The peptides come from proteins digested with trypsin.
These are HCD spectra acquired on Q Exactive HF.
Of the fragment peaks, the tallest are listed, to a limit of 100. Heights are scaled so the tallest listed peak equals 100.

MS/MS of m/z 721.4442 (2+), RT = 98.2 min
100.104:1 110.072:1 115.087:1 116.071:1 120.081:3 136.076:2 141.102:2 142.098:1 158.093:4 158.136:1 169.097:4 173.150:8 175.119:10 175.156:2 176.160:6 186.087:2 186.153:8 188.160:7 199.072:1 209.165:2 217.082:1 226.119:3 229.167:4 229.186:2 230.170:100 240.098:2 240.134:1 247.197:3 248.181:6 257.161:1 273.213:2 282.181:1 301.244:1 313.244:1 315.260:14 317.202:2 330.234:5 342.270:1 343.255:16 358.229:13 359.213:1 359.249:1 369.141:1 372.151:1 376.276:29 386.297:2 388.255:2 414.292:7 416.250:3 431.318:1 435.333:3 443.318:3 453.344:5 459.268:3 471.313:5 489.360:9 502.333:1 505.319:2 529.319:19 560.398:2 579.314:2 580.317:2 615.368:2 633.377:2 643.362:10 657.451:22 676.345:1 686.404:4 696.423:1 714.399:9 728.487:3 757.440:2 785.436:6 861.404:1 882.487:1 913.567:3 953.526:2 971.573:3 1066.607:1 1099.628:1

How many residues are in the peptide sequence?
Residue count: 10.

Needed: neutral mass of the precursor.
In daltons, 1440.874, from (m/z − 1.00728) × 2.

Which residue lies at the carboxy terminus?
Lysine, K.

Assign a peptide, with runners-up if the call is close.
[TMT6plex]-IADNAAPAIK[TMT6plex] (99%)

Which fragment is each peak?
intact tag = 230.17, int. AAP = 240.13, int. PAI = 282.18, a1 = 315.26, b1 = 343.26, y1-NH3 = 359.25, int. ADNA = 372.15, y1 = 376.28, a2 = 386.30, b2 = 414.29, y2 = 489.36, b3 = 529.32, y3 = 560.40, a4 = 615.37, b4 = 643.36, y4 = 657.45, a5 = 686.40, b5 = 714.40, y5 = 728.49, a6 = 757.44, b6 = 785.44, b7 = 882.49, y7 = 913.57, b8 = 953.53, b9 = 1066.61, y9 = 1099.63